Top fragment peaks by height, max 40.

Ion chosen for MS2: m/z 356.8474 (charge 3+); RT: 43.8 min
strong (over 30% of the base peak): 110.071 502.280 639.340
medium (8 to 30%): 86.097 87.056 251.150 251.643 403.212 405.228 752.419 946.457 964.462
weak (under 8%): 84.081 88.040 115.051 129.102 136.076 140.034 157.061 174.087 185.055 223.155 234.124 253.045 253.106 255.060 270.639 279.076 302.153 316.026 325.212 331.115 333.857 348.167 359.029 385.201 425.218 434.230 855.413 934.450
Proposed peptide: NSDLHPMRV
Reliability: 99%
Elemental formula: C44H73N15O14S; Theoretical neutral mass: 1067.5182 Da; Matched intensity: 72%; Backbone bonds with an ion: 5 of 8; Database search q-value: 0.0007; Measured neutral mass: 1067.520 Da
Interpreted peaks: y3 = 405.23, y4 = 502.28, y4^2 = 251.64, y5 = 639.34, y6 = 752.42, y7^2 = 434.23, y7-H2O^2 = 425.22, b2-NH3 = 185.06, a1 = 87.06, a2 = 174.09, LH-CO internal = 223.16, LH internal = 251.15, PMR internal = 385.20, imm. L/I = 86.10, imm. D = 88.04, imm. H = 110.07

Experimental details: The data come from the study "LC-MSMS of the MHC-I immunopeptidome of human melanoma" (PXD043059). Material from Homo sapiens was analysed. Sample details: extract: MHC class I immunoprecipitated peptides. Prep note: protease digestion skipped. MS used: orbitrap.